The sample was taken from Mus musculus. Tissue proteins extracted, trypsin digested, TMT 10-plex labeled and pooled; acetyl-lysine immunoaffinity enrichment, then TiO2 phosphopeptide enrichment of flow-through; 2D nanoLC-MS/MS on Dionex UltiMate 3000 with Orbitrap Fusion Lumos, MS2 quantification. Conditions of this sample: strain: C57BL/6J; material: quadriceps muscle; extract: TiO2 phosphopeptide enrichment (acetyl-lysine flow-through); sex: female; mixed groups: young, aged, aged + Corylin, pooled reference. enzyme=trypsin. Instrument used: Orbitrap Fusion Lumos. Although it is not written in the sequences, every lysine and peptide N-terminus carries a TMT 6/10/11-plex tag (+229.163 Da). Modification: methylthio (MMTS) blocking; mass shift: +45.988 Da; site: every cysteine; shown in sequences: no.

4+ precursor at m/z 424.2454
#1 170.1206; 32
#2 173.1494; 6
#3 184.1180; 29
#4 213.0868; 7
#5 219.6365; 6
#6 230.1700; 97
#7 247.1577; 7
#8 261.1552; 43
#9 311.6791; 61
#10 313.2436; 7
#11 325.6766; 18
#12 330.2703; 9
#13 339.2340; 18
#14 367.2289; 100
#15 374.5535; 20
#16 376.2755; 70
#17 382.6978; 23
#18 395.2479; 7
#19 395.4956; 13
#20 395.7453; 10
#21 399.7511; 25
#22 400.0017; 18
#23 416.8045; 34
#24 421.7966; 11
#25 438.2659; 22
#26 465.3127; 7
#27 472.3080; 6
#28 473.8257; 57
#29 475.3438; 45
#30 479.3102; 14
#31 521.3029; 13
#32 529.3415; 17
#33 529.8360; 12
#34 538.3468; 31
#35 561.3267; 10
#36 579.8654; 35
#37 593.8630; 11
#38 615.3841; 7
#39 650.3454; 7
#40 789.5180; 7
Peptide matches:
* HAT(ph)ENKVK | confident
Modifications: phosphorylation on T3 | Theoretical neutral mass: 1692.9533 Da | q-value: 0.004 | Precursor neutral mass: 1692.952 Da | Residues whose order the peaks leave open: none
Peak assignments: b1++ at 184.1180, b2++ at 219.6365, whole tag at 230.1700, b3-H3PO4++ at 261.1552, b4-H3PO4++ at 325.6766, a1 at 339.2340, b1 at 367.2289, y1 at 376.2755, b5-H3PO4++ at 382.6978, p-H3PO4++++ at 399.7511, p-H3PO4++++ 13C at 400.0017, y3++ at 416.8045, b2 at 438.2659, y4-NH3++ at 465.3127, int NK at 472.3080, y4++ at 473.8257, y2 at 475.3438, b3-H3PO4 at 521.3029, y5-H2O++ at 529.3415, y5-NH3++ at 529.8360, y5++ at 538.3468, b6-H3PO4++ at 561.3267, y6-H3PO4++ at 579.8654, y7-H3PO4++ at 615.3841, b4-H3PO4 at 650.3454